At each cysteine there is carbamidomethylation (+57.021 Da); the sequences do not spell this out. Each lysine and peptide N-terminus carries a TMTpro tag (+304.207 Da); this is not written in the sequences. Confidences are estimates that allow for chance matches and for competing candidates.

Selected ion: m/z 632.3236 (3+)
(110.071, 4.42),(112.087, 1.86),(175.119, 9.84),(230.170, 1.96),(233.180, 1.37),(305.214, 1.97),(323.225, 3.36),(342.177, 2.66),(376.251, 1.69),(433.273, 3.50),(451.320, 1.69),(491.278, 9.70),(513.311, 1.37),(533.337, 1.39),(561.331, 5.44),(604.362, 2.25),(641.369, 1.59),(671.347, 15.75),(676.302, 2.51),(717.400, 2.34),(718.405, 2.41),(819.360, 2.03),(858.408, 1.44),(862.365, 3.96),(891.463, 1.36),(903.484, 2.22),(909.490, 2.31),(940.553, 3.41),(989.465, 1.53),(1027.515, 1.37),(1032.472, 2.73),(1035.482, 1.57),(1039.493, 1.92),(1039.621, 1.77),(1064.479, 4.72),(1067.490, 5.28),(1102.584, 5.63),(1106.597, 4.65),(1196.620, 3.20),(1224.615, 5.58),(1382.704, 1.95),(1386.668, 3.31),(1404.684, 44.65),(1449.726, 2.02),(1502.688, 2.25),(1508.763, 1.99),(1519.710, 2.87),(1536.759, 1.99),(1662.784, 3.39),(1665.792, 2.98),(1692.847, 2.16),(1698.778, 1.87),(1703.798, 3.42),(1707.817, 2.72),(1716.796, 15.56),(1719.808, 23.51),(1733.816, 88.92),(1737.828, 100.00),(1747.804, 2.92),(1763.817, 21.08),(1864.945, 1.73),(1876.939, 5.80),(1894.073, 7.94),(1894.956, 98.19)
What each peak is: R-NH3 immonium at 112.087 | y1 at 175.119 | tag ion at 305.214 | y3-NH3 at 342.177 | b1 at 376.251 | b2 at 491.278 | b3 at 604.362 | y6 at 671.347 | b4 at 718.405 | y8-NH3 at 862.365 | b6 at 903.484 | y10-NH3 at 1032.472 | a9 at 1196.620 | b9 at 1224.615 | y13-H2O at 1386.668 | y13 at 1404.684 | b11 at 1449.726 | y14-NH3 at 1502.688 | a12 at 1508.763 | y14 at 1519.710 | b12 at 1536.759 | prec at 1894.956
Assignment: ADLNQGIGEPQSPSR and a sodium ion in place of a proton (+21.982 Da), position not fixed by the fragments, 90%
Protein match: EF-hand domain-containing protein D2 (Efhd2, Q4FZY0)
Protein positions: 62-76
Organism: Rattus norvegicus

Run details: The biological material was derived from Rattus norvegicus. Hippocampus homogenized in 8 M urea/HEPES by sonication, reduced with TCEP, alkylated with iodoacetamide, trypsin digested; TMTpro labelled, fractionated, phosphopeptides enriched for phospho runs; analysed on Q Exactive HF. Sample details: material: hippocampus; time: aged (70 weeks old at start); tmt mix: ethanol gavage and water gavage rats; fraction: 16. Protein cleavage by trypsin. Data acquired on Q Exactive HF.